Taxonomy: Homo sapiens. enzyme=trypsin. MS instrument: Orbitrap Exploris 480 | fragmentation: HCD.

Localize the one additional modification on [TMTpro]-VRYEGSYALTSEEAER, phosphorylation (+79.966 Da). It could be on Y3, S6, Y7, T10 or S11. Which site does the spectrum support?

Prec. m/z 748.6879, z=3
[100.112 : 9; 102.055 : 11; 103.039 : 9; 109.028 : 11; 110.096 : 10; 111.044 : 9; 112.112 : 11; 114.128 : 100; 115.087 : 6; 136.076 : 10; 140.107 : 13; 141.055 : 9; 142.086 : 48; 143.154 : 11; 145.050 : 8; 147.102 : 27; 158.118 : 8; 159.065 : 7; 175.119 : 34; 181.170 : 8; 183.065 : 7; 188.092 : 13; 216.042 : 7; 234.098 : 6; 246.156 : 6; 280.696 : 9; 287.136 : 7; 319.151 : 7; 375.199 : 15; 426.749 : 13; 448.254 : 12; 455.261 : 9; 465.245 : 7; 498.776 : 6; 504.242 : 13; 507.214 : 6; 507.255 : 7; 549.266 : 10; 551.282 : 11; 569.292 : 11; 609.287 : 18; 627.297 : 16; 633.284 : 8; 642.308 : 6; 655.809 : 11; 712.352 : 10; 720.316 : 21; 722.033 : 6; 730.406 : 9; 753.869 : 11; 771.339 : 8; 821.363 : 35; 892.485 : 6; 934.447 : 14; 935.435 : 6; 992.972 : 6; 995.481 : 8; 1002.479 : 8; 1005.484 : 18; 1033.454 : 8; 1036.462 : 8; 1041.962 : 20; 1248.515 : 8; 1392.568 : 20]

The assignment to Y7 agrees with b6++ at 498.776 and y10 at 1248.515, while the assignment to S6 does not. The ions y7 at 821.363, y8 at 934.447 and y9 at 1005.484 fit Y7 and not T10. A modification at Y7 accounts for b4++ at 426.749, b5++ at 455.261 and y12 at 1392.568, whereas one at Y3 does not. The modified site is Y7, giving [TMTpro]-VRYEGSY[Phospho]ALTSEEAER.

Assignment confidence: 99%
Peaks accounted for: {"imm. E": 102.055, "imm. Y": 136.076, "y1": 175.119, "imm. Y(ph)": 216.042, "b2++": 280.696, "y2-NH3": 287.136, "y3": 375.199, "b4++": 426.749, "b5++": 455.261, "b6++": 498.776, "y4": 504.242, "y5": 633.284, "b8++": 655.809, "b9++": 712.352, "y6": 720.316, "b10-H2O++": 753.869, "y7": 821.363, "b5-NH3": 892.485, "y8": 934.447, "b13++": 935.435, "y9": 1005.484, "y10": 1248.515, "y12": 1392.568}